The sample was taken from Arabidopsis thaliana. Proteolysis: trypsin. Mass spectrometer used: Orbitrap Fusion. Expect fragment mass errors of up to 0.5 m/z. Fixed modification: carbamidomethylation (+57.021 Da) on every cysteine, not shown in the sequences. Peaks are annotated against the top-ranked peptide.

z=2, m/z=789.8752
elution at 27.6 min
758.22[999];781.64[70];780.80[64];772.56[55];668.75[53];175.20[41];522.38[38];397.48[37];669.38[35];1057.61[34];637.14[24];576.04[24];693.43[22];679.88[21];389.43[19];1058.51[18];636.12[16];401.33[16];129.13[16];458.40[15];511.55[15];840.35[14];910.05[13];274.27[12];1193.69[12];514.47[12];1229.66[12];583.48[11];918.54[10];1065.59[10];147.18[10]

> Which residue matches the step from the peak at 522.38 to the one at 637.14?
The spacing of 114.76 matches aspartate (D), whose residue mass is 115.03.

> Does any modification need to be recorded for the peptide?
Yes. Present: oxidation on M12.

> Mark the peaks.
175.20: y1
522.38: y4
637.14: y5
397.48: y6 2+
576.04: y9 2+
668.75: y11 2+
1057.61: b9
780.80: precursor-H2O 2+
1058.51: b9 M+1

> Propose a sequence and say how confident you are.
LEGEEIDRDSIM[Oxidation]R [confident, 99%]

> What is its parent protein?
Protein REDUCED CHLOROPLAST COVERAGE 1 (REC1, F4HS99), residues 539 to 551; number of other genes with the same peptide: 4.